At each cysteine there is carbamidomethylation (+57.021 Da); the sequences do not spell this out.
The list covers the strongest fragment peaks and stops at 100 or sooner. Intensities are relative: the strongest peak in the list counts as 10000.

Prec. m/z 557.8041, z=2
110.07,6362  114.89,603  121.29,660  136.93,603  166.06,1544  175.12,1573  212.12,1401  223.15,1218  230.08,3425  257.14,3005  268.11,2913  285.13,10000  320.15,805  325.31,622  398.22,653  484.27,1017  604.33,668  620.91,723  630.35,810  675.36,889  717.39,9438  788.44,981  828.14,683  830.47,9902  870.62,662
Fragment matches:
m/z 110.07: immonium H
m/z 175.12: y1+
m/z 257.14: a2+
m/z 285.13: b2+
m/z 398.22: b3+
m/z 484.27: y9++
m/z 630.35: y6+
m/z 717.39: y7+
m/z 830.47: y8+
Proposed peptide: FHISAAELAR
Conf.: 99%
Error: +0.5 ppm | Matched intensity: 70% | Bond coverage: 5 of 9 | Precursor neutral mass: 1113.594 Da

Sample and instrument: Sample from Bacillus amyloliquefaciens. Conditions of this sample: strain: Ba168 (CGMCC 6462); material: culture supernatant proteins; medium: inorganic nitrogen medium (glucose, ammonium sulfate); time: 72 h; extract: ammonium sulfate precipitate, tryptic digest. The peptides come from proteins digested with trypsin. Data acquired on Q Exactive.